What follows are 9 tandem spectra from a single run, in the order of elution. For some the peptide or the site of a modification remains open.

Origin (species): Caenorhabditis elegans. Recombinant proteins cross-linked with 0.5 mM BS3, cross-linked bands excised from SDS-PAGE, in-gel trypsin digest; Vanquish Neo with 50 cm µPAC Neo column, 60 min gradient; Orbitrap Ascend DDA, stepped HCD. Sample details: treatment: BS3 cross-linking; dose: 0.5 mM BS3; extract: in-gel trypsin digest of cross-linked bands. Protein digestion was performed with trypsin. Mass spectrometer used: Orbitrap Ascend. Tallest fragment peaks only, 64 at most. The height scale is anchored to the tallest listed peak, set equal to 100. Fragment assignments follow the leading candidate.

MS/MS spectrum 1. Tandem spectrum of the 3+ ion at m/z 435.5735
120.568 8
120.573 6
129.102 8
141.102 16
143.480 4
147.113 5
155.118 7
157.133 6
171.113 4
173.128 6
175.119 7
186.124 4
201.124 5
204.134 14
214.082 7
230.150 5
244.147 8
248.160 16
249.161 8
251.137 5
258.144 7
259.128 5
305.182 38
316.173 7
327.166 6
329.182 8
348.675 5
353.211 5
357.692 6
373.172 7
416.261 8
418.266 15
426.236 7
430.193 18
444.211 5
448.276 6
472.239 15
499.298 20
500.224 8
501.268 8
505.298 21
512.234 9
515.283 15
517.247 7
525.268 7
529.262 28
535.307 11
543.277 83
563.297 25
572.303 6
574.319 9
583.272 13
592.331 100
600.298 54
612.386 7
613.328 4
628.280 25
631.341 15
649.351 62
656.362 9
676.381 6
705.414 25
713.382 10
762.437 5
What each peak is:
204.134 y1 +K(+57.02)
305.182 y2 +T
418.266 y3 +I
505.298 y4 +S
592.331 y5 +S
649.351 y6 +G
762.437 y7 +I
258.144 b2 +KE
373.172 b3 +D
472.239 b4 +V
543.277 b5 +A
656.362 b6 +I
713.382 b7 +G
186.124 y1-H2O
201.124 y3-NH3++
244.147 y4-H2O++
574.319 y5-H2O
631.341 y6-H2O
316.173 y6-H2O++
515.283 y10-H2O++
525.268 b5-H2O
230.150 a2
171.113 internal VA
329.182 internal AIGS
Sequence: KEDVAIGSSITK(+57.02)
Certainty: about even, 60%
Other contenders: something unlisted (about even, 40%)
Observed mass: 1303.699 Da

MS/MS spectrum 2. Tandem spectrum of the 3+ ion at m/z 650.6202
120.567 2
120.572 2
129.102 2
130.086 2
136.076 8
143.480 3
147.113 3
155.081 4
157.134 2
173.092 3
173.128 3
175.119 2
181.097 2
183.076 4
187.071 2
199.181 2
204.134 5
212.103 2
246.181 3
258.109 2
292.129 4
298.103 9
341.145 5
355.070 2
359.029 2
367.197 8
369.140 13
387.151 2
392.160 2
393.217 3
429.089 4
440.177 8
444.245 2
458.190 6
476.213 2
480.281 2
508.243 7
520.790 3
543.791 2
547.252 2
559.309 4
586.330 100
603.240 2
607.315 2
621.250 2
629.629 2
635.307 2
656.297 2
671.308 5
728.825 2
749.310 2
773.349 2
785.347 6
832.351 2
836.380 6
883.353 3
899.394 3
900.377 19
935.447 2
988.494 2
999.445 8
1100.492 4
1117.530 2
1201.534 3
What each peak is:
147.113 y1 +K
246.181 y2 +V
393.217 y3 +M(+15.99)
508.243 y4 +N(+0.98)
671.308 y5 +Y
785.347 y6 +N
900.377 y7 +D
999.445 y8 +V
1100.492 y9 +T
1201.534 y10 +T
387.151 b4
458.190 b5 +A
621.250 b6 +Y
749.310 b7 +Q
129.102 y1-H2O
130.086 y1-NH3
444.245 y4-CH4SO
836.380 y7-CH4SO
883.353 y7-NH3
935.447 y8-CH4SO
656.297 y11-H2O++
773.349 y13-H2O++
183.076 b2-H2O
298.103 b3-H2O
369.140 b4-H2O
440.177 b5-H2O
603.240 b6-H2O
832.351 b8-H2O
173.092 a2
258.109 internal ADA
136.076 imm(Y)
Sequence: EADAAYQTTVDNYN(+0.98)M(+15.99)VK
Certainty: almost certain, 99%
Protein's organism: Caenorhabditis elegans
Observed mass: 1948.839 Da
Residues whose order the peaks leave open: E1-A4

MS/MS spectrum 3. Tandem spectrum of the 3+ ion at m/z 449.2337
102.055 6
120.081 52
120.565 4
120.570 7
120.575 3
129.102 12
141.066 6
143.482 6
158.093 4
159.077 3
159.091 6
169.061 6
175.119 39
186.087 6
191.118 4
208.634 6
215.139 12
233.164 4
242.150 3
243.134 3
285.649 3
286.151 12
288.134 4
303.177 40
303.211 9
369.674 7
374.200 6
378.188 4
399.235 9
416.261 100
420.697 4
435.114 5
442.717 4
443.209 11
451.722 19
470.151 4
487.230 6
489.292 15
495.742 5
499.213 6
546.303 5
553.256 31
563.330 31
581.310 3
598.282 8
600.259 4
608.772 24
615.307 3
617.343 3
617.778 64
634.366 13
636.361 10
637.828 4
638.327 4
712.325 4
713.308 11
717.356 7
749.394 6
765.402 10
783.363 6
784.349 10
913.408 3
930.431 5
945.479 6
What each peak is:
175.119 y1 +R
303.177 y2 +Q
416.261 y3 +L
208.634 y3++
563.330 y4 +F
634.366 y5 +A
945.479 y8 +DVD(-18.01)
637.828 y11++ +NSK
186.087 b2 +AN
615.307 b6
712.325 b7 +D(-18.01)
783.363 b8 +A
930.431 b9 +F
286.151 y2-NH3
399.235 y3-NH3
546.303 y4-NH3
617.343 y5-NH3
169.061 b2-NH3
499.213 b5-NH3
598.282 b6-NH3
913.408 b9-NH3
158.093 a2
242.150 internal LQ
120.081 imm(F)
638.327 y11++ M+1
Sequence: ANSKDVD(-18.01)AFLQR
Certainty: about even, 40%
Other contenders: ANSKD(-18.01)VDAFLQR (about even, 40%); something unlisted (less likely, 20%)
Protein's organism: Caenorhabditis elegans
Observed mass: 1344.679 Da

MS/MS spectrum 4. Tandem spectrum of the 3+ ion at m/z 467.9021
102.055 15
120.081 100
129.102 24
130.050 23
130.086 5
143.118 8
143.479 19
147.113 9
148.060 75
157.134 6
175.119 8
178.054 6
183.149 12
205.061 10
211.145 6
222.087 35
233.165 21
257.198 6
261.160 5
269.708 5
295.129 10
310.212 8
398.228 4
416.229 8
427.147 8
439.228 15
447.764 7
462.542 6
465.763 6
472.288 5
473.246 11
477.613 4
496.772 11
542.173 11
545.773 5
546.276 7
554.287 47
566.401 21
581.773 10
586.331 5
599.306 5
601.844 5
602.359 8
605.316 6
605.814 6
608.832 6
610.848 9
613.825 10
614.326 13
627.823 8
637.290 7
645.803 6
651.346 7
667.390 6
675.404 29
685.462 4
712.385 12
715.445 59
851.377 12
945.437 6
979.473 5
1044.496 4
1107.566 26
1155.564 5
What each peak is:
148.060 y1 +E
295.129 y2 +F
257.198 b2 +KK
129.102 b2++
566.401 b5 +PIV
496.772 b9++
1107.566 b10 +D
554.287 b10++
627.823 b11++ +F
130.050 y1-H2O
545.773 b10-NH3++
183.149 internal PI-CO
211.145 internal PI
310.212 internal PIV
427.147 internal VDDD(-18.01)
102.055 imm(E)
120.081 imm(F)
546.276 b10-NH3++ M+1
Sequence: KKPIVVDDD(-18.01)DFE
Certainty: less likely, 25%
Other contenders: KKPIVVD(-18.01)DDDFE (less likely, 25%); KKPIVVDD(-18.01)DDFE (less likely, 25%); KKPIVVDDDD(-18.01)FE (less likely, 5%)
Protein's organism: Caenorhabditis elegans
Observed mass: 1400.684 Da

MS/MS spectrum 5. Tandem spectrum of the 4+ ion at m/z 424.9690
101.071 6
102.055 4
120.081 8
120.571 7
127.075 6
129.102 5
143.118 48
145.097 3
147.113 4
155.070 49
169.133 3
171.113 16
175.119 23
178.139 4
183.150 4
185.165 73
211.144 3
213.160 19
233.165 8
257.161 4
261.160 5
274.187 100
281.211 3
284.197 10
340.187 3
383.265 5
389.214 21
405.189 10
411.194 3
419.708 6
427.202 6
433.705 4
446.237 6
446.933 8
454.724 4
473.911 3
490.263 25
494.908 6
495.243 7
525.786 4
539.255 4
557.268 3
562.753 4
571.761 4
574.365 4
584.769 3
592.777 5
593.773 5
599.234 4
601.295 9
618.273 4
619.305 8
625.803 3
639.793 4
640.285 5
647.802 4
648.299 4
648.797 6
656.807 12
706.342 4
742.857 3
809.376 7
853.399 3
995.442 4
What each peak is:
175.119 y1 +R
274.187 y2 +V
389.214 y3 +D
490.263 y4 +T
853.399 y7 +PLE(+23.96)
427.202 y7++
593.773 y10++ +SM(+15.99)V
742.857 y13++ +AVQ
213.160 b2 +LV
284.197 b3 +A
383.265 b4 +V
257.161 y2-NH3
584.769 y10-H2O++
648.797 y11-H2O++
185.165 a2
143.118 internal VA-CO
171.113 internal VA
183.150 internal PL-CO
211.144 internal PL
101.071 imm(Q)
Sequence: LVAVQSM(+15.99)VPLETDVR and an aluminium ion in place of three protons (+23.958 Da), position not fixed by the fragments
Certainty: highly likely, 90%
Protein's organism: Caenorhabditis elegans
Observed mass: 1695.847 Da

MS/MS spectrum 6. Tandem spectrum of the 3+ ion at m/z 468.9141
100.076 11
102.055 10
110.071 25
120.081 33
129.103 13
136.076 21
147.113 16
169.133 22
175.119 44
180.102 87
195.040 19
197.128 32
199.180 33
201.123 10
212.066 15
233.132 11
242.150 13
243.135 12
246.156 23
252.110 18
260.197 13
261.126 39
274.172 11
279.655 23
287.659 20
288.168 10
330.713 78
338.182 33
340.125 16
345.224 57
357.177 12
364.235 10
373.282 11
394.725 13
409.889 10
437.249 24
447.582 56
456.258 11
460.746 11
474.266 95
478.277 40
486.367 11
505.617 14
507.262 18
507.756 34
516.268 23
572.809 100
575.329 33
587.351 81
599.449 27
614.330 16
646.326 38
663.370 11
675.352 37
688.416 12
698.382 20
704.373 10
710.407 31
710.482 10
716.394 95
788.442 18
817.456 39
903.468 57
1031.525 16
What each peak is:
175.119 y1 +R
338.182 y2 +Y
437.249 y3 +V
287.659 y4++ +H
675.352 y5 +T
788.442 y6 +I
394.725 y6++
903.468 y7 +D
1031.525 y8 +Q
516.268 y8++
572.809 y9++ +L
646.326 y10++ +M(+15.99)
261.126 b2 +LM(+15.99)
507.262 y8-H2O++
507.756 y8-NH3++
614.330 y10-CH4SO++
197.128 b2-CH4SO
233.132 a2
447.582 parent-CH4SO+++
357.177 internal LQD
110.071 imm(H)
136.076 imm(Y)
Sequence: LM(+15.99)LQDITHVYR
Certainty: almost certain, 99%
Protein's organism: Caenorhabditis elegans
Observed mass: 1403.720 Da
Residues whose order the peaks leave open: none

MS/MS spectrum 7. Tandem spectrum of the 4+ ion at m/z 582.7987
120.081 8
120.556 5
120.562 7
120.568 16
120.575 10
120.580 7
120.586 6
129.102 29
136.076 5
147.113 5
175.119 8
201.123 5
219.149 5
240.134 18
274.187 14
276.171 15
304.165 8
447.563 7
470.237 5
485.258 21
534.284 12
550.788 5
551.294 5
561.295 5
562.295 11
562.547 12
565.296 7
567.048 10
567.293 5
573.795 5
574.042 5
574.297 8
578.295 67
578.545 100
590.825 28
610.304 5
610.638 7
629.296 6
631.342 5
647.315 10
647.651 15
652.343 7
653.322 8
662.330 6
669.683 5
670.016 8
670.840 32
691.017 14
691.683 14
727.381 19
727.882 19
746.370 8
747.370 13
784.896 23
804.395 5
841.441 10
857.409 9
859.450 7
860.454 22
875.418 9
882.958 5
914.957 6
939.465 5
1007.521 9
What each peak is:
175.119 y1 +R
939.465 y7
470.237 y7++
534.284 y8++ +K
590.825 y9++ +L
670.840 y10++ +C(+57.02)
447.563 y10+++
727.381 y11++ +L
485.258 y11+++
784.896 y12++ +D
841.441 y13++ +L
561.295 y13+++
914.957 y14++ +M(+15.99)
610.304 y14+++
653.322 y15+++ +E
691.017 y16+++ +I
875.418 b7
662.330 y10-NH3++
882.958 y14-CH4SO++
240.134 b2-H2O
629.296 b5-H2O
857.409 b7-H2O
578.295 parent-H2O++++
578.545 parent-NH3++++
551.294 internal LKDH(+57.02)
610.638 y14+++ M+1
727.882 y11++ M+1
Sequence: EKIEM(+15.99)LDLC(+57.02)LKDH(+57.02)EVNIR
Certainty: about even, 40%
Other contenders: EKIEM(+15.99)LDLC(+57.02)LKDHE(+57.02)VNIR (less likely, 15%); EKIEM(+15.99)LDLC(+57.02)LKD(+57.02)HEVNIR (less likely, 15%); something unlisted (less likely, 30%)
Observed mass: 2327.166 Da

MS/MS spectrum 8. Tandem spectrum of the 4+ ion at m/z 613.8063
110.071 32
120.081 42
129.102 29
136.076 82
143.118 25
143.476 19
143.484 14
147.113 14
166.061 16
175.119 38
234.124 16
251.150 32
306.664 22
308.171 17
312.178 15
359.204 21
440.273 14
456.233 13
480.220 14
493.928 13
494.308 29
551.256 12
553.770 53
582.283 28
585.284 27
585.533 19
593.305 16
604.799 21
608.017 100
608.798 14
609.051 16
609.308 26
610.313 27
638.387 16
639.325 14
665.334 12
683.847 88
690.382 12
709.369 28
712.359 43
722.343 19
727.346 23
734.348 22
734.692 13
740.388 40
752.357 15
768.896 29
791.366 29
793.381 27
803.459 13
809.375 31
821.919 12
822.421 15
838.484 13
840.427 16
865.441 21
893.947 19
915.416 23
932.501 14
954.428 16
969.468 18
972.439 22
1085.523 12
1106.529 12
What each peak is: none made
Sequence: no peptide assigned
Observed mass: 2451.196 Da

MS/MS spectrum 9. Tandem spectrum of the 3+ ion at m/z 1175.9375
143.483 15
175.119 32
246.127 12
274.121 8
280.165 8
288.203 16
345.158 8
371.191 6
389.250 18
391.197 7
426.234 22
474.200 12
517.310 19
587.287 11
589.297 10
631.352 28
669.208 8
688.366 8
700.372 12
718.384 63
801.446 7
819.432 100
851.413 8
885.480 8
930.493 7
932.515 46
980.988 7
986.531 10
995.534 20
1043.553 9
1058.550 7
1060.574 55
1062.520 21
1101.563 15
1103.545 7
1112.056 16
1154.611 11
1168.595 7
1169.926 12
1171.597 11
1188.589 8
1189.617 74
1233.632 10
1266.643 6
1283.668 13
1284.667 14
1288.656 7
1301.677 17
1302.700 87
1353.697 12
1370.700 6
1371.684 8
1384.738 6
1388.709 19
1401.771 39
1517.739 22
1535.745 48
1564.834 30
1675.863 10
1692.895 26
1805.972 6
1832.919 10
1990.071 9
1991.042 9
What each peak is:
175.119 y1 +R
288.203 y2 +L
389.250 y3 +T
517.310 y4 +Q
631.352 y5 +N
718.384 y6 +S
819.432 y7 +T
932.515 y8 +L
1060.574 y9 +Q
1189.617 y10 +E
1302.700 y11 +L
1401.771 y12 +V
1564.834 y13 +Y
1692.895 y14 +Q
1805.972 y15 +I
1990.071 y17 +PS
995.534 y17++
274.121 b2 +C(+57.02)L
345.158 b3 +A
474.200 b4 +E
587.287 b5 +I
700.372 b6 +L
1043.553 y9-NH3
1171.597 y10-H2O
1384.738 y12-NH3
1675.863 y14-NH3
986.531 y17-H2O++
1371.684 b12-H2O
1103.545 b19-H2O++
246.127 a2
1169.926 parent-H2O+++
371.191 internal LEQ
391.197 internal QYV
426.234 internal PSIQ
589.297 internal PSIQY
688.366 internal PSIQYV
Sequence: C(+57.02)LAEILK(+58.01)TDSLSM(+15.99)PSIQYVLEQLTSNQTLR
Certainty: more likely than not, 70%
Other contenders: something unlisted (less likely, 30%)
Observed mass: 3524.791 Da